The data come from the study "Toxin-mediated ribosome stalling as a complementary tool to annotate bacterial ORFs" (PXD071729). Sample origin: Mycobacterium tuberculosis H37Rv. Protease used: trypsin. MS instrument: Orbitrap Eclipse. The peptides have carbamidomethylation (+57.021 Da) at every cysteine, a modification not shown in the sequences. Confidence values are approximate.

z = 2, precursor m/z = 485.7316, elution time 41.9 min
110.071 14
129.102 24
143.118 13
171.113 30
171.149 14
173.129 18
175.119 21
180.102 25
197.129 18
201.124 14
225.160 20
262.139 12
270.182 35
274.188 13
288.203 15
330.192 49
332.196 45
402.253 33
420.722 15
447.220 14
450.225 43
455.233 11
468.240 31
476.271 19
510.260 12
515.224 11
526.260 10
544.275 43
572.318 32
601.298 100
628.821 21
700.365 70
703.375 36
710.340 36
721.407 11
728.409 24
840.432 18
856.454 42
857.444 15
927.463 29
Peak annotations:
y2	262.14
y4	510.26
y6	710.34
y1-H2O	129.10
b2-CH4SO	197.13
Candidate peptides:
1. LM[+15.9949]AETFDK (high, 90%)
PTMs: oxidation on M2; Error: +0.9 ppm; Backbone bonds with an ion: 3 of 7; Precursor neutral mass: 969.449 Da; Stretches of unproven order: L1-M2, A3-E4, T5-F6, D7-K8